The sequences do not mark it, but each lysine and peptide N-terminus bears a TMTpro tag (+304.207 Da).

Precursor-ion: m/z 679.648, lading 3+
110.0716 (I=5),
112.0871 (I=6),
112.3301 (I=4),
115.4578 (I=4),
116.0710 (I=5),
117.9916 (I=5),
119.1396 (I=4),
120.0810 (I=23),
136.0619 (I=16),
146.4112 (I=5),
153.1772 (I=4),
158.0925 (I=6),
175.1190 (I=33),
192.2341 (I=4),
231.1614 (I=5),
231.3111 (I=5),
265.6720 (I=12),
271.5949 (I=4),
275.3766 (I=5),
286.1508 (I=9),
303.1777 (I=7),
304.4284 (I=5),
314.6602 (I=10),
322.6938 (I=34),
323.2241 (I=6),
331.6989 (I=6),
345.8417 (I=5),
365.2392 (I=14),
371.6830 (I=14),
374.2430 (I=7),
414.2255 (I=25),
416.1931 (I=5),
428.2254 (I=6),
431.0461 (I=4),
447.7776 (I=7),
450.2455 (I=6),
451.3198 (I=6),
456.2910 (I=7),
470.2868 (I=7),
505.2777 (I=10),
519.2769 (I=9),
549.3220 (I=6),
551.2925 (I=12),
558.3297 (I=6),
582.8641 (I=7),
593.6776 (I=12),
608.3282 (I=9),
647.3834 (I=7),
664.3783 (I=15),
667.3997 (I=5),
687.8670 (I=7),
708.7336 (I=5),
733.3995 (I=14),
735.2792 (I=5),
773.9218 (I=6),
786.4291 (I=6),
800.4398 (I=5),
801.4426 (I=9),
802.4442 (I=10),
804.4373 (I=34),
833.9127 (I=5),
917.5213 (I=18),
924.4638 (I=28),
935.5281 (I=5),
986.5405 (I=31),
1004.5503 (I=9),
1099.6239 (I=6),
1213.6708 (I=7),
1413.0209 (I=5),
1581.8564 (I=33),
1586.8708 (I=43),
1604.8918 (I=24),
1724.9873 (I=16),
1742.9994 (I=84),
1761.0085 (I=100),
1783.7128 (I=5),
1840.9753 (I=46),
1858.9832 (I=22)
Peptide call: RS[+79.9663]NLS[+79.9663]LAS[+79.9663]LTFQR (0.99)
Modified residues: phosphorylation on S2, phosphorylation on S5 and phosphorylation on S8
Molecular formula: C72[13C]7H137N22[15N]2O32P3
Monoisotopic mass: 2035.9219 Da
Observed mass: 2035.922 Da
Residues whose order the peaks leave open: S5-A7
Fragment matches:
* 112.0871 = Imm-R-NH3
* 120.0810 = Imm-F
* 158.0925 = y1-NH3
* 175.1190 = y1
* 231.1614 = b1++
* 265.6720 = b2-H3PO4++
* 286.1508 = y2-NH3
* 303.1777 = y2
* 314.6602 = b2++
* 322.6938 = b3-H3PO4++
* 371.6830 = b3++
* 416.1931 = y6++
* 428.2254 = b4++
* 450.2455 = y3
* 519.2769 = b6-H3PO4++
* 551.2925 = y4
* 664.3783 = y5
* 733.3995 = y6-H3PO4
* 804.4373 = y7-H3PO4
* 917.5213 = y8-H3PO4
* 924.4638 = b5-H3PO4

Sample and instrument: The biological material was derived from Homo sapiens. SP3 digestion with Lys-C/trypsin, serial TiO2 then Fe-NTA phosphopeptide enrichment, TMTpro labelling, high-pH reversed-phase fractionation into 12 fractions, nanoLC C18 on Q Exactive HF-X, MS2 by HCD. Sample details: material: left ventricular myocardium. Proteolysis was carried out with trypsin. The mass spectrometer was Q Exactive HF-X. The software merged each recognised isotope cluster into one peak at charge 1.